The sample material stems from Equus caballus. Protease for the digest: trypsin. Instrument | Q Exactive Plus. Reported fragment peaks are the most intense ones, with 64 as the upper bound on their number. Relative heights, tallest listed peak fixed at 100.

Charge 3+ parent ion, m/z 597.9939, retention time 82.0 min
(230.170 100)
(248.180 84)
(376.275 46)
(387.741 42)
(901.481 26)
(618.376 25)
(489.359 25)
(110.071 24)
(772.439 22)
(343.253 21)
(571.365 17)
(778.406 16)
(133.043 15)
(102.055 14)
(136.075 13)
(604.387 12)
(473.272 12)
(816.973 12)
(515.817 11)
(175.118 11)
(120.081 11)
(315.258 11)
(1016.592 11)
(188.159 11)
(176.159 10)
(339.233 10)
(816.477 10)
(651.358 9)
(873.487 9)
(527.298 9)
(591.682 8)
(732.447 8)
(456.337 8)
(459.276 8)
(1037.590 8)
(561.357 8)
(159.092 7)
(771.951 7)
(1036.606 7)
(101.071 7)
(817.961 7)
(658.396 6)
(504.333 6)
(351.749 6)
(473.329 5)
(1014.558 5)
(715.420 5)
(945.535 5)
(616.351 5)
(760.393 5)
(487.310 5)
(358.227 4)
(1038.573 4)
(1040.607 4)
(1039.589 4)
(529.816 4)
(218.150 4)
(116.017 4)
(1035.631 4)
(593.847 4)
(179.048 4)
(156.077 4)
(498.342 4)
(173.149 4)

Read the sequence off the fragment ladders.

The precursor's neutral mass is 1790.960 Da, given m/z 597.9939 and charge 3+.

y series (read from the C-terminus; start 19.018, water plus a proton):
y1 376.275: +357.257 = K(+229.16)
y2 504.333: +128.058 = Q
y3 561.357: +57.024 = G
y4 618.376: +57.019 = G
y5 778.406: +160.030 = C(+57.02)
Step from the last y ion to MH+: 1013.56 = a stretch of undetermined residues

b series, N-terminal residue first, counted from a proton (1.007):
b1 343.253: +342.246 = L/I with the terminal +229.16
b2 456.337: +113.084 = L/I
b3 571.365: +115.028 = D
b4 658.396: +87.031 = S
b5 772.439: +114.043 = N
b6 901.481: +129.042 = E
b7 1014.558: +113.077 = L/I

Matched to [TMT6plex]-ILDSNELC[Carbamidomethyl]GGQK[TMT6plex], 1790.960 Da calc. The ladders do not distinguish L from I.

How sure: 0.99
Explained peaks:
m/z 101.071: imm Q
m/z 102.055: imm E
m/z 133.043: imm C(cam)
m/z 230.170: whole tag
m/z 315.258: a1
m/z 343.253: b1
m/z 376.275: y1
m/z 456.337: b2
m/z 487.310: y2-NH3
m/z 504.333: y2
m/z 561.357: y3
m/z 571.365: b3
m/z 618.376: y4
m/z 658.396: b4
m/z 772.439: b5
m/z 778.406: y5
m/z 873.487: a6
m/z 901.481: b6
m/z 1014.558: b7